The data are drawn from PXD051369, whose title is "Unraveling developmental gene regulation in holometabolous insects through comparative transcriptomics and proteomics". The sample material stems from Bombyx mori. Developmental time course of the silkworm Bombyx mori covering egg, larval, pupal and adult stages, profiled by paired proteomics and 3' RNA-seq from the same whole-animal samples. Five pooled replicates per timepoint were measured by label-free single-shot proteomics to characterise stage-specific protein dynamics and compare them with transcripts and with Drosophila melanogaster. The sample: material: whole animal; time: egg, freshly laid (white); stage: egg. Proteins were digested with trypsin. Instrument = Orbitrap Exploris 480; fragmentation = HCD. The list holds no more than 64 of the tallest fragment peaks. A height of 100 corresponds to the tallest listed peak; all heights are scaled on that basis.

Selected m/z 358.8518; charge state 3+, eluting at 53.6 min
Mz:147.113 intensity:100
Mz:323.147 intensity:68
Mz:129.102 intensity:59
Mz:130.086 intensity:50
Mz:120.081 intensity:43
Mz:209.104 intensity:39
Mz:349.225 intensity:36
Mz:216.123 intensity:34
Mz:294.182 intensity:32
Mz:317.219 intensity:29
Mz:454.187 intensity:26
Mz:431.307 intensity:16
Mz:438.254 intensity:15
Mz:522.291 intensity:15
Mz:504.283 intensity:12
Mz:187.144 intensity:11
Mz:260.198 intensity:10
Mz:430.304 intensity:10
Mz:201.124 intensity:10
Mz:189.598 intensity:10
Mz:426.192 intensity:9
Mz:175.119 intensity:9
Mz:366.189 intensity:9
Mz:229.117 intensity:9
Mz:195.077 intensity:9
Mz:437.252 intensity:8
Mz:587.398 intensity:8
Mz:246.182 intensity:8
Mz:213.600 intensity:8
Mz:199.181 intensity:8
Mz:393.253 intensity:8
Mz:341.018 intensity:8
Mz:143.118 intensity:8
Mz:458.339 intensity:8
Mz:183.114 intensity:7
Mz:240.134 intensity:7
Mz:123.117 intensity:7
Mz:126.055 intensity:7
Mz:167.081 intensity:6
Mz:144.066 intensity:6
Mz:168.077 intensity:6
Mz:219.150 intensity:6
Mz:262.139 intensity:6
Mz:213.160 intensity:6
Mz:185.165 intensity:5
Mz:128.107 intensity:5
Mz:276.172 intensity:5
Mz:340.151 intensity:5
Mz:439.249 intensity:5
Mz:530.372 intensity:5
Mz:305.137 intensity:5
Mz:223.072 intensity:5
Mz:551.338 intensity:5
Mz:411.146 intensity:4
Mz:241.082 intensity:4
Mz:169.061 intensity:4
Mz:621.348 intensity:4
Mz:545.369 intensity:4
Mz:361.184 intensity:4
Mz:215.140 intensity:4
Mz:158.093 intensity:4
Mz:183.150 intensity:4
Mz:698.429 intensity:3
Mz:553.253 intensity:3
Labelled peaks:
- 147.113: y1
- 294.182: y2
- 393.253: y3
- 522.291: y4
- 209.104: b2
- 323.147: b3
- 454.187: b4
- 553.253: b5
- 129.102: y1-H2O
- 130.086: y1-NH3
- 276.172: y2-H2O
- 504.283: y4-H2O
- 305.137: b3-H2O
- 426.192: a4
- 201.124: int(VE-CO)
- 229.117: int(VE)
- 120.081: Imm-F
Call: AHNMVEVFK
Confidence in the match: near certain, 99%
Next best: none
Elemental formula: C48H75N13O13S; Precursor error: +0.7 ppm; Matched intensity: 55%; Bond coverage: 7 of 8; Residues whose order the peaks leave open: A1-H2